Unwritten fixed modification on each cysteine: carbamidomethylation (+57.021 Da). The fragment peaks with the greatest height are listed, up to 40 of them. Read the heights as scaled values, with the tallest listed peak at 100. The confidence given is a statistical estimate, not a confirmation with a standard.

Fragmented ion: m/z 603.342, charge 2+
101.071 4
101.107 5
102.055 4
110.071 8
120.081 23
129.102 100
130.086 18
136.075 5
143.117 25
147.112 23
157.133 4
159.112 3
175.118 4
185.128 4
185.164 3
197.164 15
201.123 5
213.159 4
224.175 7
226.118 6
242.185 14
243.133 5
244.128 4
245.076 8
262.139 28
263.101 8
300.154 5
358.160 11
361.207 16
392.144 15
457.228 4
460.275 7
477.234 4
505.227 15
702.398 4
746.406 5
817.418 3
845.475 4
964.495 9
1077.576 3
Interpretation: KLFDELVVDK 0.99
Modified residues: none | Molecular formula: C56H92N12O17 | Calculated monoisotopic mass: 1204.6703 Da | Backbone bonds with an ion: 7 of 9 | Order taken from the database: F3-D4, E5-L6
Fragment annotation:
101.071 4 none
101.107 5 a1
102.055 4 imm(E)
110.071 8 none
120.081 23 imm(F)
129.102 100 y1-H2O
130.086 18 y1-NH3
136.075 5 none
143.117 25 none
147.112 23 y1
157.133 4 none
159.112 3 none
175.118 4 none
185.128 4 none
185.164 3 none
197.164 15 none
201.123 5 none
213.159 4 none
224.175 7 b2-H2O
226.118 6 none
242.185 14 b2
243.133 5 none
244.128 4 y2-H2O
245.076 8 none
262.139 28 y2
263.101 8 none
300.154 5 none
358.160 11 internal DEL
361.207 16 y3
392.144 15 internal FDE
457.228 4 internal DELV
460.275 7 y4
477.234 4 none
505.227 15 internal LFDE
702.398 4 y6
746.406 5 b6
817.418 3 none
845.475 4 b7
964.495 9 y8
1077.576 3 y9

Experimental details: Biological source: Rattus norvegicus. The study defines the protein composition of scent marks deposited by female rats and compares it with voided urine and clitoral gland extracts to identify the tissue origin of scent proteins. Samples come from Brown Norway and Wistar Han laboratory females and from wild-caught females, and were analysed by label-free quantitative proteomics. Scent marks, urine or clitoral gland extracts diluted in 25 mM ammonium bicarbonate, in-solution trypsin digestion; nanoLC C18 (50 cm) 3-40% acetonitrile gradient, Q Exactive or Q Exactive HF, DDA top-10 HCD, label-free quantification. Experimental condition: method: nanoLC-MS/MS, data-dependent acquisition, label-free. Digestion of the proteins employed trypsin.